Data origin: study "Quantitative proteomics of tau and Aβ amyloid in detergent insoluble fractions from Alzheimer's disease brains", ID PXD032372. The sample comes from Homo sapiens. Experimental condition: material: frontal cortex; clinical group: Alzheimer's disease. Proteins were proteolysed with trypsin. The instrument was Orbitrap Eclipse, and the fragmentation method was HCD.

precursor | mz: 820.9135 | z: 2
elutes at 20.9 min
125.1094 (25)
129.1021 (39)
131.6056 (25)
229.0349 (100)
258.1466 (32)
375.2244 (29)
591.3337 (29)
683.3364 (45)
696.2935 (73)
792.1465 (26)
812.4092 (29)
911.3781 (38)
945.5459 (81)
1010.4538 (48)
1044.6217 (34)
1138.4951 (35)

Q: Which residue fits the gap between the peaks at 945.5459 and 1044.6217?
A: Gap 99.0758: valine (V), residue mass 99.0684.

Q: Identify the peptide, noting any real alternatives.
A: TNEDHVSQVQKVEK (near certain)

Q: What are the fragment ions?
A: 945.55 (y(8)), 696.29 (b(6)), 1010.45 (b(9)), 683.34 (b(12) 2+), 129.10 (y(1)-H2O), 911.38 (b(8)), 1138.50 (b(10)), 1044.62 (y(9)), 258.15 (y(2)-H2O), 591.33 (y(10) 2+), 375.22 (y(3)), 812.41 (parent-NH3 2+)